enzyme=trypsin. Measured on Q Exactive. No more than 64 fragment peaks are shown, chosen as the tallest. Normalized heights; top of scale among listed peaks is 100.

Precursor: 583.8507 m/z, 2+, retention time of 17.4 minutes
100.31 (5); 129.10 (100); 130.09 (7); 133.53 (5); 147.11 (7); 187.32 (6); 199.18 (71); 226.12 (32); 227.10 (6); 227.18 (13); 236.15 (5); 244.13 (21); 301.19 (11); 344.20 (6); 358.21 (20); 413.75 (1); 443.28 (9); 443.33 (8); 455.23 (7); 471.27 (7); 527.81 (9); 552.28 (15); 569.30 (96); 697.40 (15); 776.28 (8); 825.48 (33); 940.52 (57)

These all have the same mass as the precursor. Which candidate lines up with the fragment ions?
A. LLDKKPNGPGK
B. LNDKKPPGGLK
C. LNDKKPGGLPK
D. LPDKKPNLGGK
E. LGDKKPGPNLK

Selected: A, LLDKKPNGPGK. The counts of b and y ions that match are 8 for A, 3 for B, 3 for C, 1 for D and 1 for E.

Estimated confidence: 99%
Labelled peaks:
129.10 y1-H2O
130.09 y1-NH3
147.11 y1
199.18 a2
227.18 b2
244.13 internal-DK
301.19 y3
358.21 y4
455.23 y5-NH3
552.28 y6-NH3
569.30 y6
697.40 y7
825.48 y8
940.52 y9